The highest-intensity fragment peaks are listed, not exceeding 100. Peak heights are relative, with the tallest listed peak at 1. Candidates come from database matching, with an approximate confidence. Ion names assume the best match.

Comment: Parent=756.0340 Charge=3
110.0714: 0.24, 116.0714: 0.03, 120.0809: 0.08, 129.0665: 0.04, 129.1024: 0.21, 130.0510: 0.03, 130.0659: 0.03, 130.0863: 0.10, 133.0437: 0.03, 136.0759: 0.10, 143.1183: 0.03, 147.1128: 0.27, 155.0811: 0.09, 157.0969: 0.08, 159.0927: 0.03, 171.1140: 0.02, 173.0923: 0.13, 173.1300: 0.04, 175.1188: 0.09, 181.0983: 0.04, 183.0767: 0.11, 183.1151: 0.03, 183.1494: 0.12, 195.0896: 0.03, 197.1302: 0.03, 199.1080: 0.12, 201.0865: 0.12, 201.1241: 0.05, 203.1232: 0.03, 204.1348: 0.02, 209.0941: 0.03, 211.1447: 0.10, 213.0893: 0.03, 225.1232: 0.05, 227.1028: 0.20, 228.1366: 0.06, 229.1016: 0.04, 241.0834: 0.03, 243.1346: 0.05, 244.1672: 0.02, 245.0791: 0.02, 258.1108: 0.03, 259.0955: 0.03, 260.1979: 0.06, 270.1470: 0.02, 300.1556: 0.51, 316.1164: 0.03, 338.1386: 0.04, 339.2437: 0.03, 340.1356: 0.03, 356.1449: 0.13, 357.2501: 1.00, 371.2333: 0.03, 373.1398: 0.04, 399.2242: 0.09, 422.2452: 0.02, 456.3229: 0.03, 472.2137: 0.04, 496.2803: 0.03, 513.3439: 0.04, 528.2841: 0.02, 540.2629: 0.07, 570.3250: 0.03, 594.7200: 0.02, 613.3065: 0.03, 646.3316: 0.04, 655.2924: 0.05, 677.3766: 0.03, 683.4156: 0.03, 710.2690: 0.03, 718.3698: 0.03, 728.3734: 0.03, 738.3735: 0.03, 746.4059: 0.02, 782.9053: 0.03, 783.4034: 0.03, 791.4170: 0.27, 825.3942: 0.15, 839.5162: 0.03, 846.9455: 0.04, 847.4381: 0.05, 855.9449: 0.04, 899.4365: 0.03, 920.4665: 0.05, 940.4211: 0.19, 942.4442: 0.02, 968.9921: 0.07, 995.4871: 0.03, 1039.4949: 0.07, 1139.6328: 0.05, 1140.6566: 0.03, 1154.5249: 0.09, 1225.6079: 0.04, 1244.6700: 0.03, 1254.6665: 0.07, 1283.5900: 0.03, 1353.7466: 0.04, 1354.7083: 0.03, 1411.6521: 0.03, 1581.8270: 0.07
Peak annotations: 147.1128 y1, 260.1979 y2, 357.2501 y3, 683.4156 y6, 839.5162 y7, 1139.6328 y9, 570.3250 y9^2, 1254.6665 y10, 1353.7466 y11, 677.3766 y11^2, 1581.8270 y13, 791.4170 y13^2, 855.9449 y14^2, 920.4665 y15^2, 968.9921 y16^2, 646.3316 y16^3, 201.0865 b2, 129.1024 y1-H2O, 130.0863 y1-NH3, 339.2437 y3-H2O, 782.9053 y13-NH3^2, 846.9455 y14-H2O^2, 847.4381 y14-NH3^2, 183.0767 b2-H2O, 173.0923 a2, 338.1386 EPE-H2O internal, 356.1449 EPE internal, 159.0927 imm(W), 783.4034 y13-NH3^2 M+1
Rank 1: EAEPEEPMVDNWRPTQPLK (near certain)
Molecular formula: C99H152N26O33S
Calculated mass: 2265.0736 Da
Mass error: +2.9 ppm
Explained intensity: 44%
Bonds covered: 13 of 18
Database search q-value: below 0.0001
Organism: Oryctolagus cuniculus

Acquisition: Species of origin: Oryctolagus cuniculus. Enzyme: trypsin. Acquisition was done on Orbitrap Exploris 240.